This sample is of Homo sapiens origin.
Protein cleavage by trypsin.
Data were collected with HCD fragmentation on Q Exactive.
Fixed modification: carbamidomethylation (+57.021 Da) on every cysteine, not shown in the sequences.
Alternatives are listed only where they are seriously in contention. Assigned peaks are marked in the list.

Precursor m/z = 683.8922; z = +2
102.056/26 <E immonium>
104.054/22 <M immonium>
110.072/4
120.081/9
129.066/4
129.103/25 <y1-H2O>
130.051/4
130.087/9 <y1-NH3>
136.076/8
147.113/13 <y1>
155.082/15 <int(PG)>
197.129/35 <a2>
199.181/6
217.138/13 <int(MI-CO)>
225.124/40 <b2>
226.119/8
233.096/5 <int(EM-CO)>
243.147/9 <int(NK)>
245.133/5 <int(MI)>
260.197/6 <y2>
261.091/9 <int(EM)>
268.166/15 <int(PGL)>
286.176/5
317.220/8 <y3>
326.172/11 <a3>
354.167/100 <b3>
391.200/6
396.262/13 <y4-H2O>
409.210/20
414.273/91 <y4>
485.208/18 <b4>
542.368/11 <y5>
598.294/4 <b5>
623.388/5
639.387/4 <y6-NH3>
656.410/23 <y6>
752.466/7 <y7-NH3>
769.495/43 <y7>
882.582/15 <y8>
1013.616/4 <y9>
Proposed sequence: [Gln->pyro-Glu]-QLEMILNKPGLK
Conf.: 0.99
Calculated monoisotopic mass: 1365.7690 Da
Residues the ladder does not order: Q1-L2